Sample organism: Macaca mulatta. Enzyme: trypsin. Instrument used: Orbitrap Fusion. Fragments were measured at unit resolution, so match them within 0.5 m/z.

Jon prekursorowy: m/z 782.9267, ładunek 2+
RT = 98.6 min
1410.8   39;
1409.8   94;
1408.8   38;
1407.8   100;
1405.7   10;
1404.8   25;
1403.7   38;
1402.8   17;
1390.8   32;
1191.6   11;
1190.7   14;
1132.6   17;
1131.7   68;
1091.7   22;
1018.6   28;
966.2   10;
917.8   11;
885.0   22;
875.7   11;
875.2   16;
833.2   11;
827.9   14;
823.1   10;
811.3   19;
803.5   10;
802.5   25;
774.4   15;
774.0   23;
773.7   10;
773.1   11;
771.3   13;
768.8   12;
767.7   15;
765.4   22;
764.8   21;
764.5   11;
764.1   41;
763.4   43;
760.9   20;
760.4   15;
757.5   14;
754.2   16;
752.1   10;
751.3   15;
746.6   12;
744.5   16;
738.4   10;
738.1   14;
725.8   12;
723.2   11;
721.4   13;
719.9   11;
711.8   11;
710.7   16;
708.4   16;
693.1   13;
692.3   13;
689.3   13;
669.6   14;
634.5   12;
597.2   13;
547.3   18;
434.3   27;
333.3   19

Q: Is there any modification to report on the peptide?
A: Yes, record a TMTpro tag on the N-terminus.

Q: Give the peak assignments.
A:
802.5	y7
1018.6	y9 +SE
1131.7	y10 +L
434.3	b1 +(tmtpro)-E
547.3	b2 +L
634.5	b3 +S
763.4	b4 +E
1091.7	b7 +SLQ
1190.7	b8 +V
1390.8	b10 +AE
774.0	precursor-18^2
803.5	y7 isotope
1132.6	y10 isotope
1191.6	b8 isotope

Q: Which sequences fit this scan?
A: (tmtpro)-ELSESLQVAER (secure, 99%)

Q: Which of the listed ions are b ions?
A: b1, b2, b3, b4, b7, b8 and b10.

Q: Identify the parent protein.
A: Clusterin (CLU, A0A5F7ZJ02), residues 366 to 376.

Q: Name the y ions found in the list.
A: y7, y9 and y10.